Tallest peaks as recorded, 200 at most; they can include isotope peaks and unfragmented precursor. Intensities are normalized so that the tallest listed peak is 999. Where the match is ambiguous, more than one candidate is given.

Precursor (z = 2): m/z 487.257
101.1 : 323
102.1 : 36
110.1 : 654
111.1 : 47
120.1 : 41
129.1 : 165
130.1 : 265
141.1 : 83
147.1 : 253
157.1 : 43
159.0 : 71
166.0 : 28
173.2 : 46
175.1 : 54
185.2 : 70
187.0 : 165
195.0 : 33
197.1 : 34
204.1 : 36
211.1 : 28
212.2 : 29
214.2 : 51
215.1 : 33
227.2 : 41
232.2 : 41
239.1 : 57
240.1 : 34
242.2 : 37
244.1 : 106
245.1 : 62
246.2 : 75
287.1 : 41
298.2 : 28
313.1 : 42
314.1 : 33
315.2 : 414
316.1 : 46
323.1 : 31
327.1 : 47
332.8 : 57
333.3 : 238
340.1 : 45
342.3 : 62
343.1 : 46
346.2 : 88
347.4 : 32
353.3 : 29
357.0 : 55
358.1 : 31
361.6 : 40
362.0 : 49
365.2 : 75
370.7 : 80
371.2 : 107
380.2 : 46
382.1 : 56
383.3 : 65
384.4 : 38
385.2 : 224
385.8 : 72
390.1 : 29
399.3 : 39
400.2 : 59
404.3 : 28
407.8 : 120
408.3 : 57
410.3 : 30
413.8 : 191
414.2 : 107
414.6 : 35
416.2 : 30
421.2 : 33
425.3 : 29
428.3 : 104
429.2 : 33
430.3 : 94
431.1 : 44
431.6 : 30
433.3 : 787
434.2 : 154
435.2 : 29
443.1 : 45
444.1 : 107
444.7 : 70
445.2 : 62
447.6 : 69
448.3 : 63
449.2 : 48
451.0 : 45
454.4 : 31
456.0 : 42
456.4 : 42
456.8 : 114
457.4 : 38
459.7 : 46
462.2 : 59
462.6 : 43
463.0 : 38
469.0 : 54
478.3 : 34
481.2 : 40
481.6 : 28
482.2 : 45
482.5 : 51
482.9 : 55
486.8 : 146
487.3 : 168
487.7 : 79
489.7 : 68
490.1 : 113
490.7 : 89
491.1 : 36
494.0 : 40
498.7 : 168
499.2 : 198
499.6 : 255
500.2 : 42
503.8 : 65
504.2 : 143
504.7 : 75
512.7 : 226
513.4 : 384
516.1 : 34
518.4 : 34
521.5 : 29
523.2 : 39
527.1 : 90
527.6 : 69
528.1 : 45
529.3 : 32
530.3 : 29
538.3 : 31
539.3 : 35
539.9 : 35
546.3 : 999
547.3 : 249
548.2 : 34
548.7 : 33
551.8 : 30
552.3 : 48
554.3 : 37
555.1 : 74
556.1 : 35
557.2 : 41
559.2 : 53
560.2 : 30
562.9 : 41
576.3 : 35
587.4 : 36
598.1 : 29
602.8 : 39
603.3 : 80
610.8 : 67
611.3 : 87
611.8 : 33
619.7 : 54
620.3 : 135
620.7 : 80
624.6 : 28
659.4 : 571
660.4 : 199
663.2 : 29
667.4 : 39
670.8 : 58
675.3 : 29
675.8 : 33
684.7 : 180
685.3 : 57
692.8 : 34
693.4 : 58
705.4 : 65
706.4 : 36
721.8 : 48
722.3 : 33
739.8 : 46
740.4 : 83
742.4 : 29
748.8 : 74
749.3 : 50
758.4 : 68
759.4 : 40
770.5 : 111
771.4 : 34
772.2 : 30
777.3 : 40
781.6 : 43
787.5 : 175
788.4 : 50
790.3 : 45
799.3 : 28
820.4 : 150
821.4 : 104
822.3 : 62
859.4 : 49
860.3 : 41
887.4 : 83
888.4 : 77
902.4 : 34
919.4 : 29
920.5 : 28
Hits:
1. ADQLLSNGR, 0.99
Elemental formula: C39H68N14O15; Bonds covered: 7 of 8; Protein: Inactive protein-arginine deiminase type-6 (PADI6, Q6TGC4); Location: 533-541; Order not fixed by the main ion series: A1-D2
Annotation:
546.3 → y5
433.3 → y4
659.4 → y6
315.2 → b3
513.4 → a5
547.3 → y5 isotope
660.4 → y6 isotope
787.5 → y7
187.0 → b2
434.2 → y4 isotope
770.5 → y7-NH3
428.3 → b4
346.2 → y3
611.3 → b6-NH3
175.1 → y1
788.4 → y7 isotope
232.2 → y2
429.2 → b4 isotope
742.4 → b7
298.2 → b3-NH3

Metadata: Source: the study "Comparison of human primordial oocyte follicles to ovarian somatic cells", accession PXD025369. Derived from Homo sapiens. Guanidine hydrochloride lysis, LysC/trypsin digestion, C18 desalting; label-free DDA on EASY-nLC 1200 with 50-cm C18 column coupled to Orbitrap Eclipse, HCD fragmentation with ion trap detection. Protein digestion was performed with trypsin. Fragmentation by HCD; spectra measured on Orbitrap Eclipse. Low-resolution MS/MS; allow 0.5 m/z on fragment masses.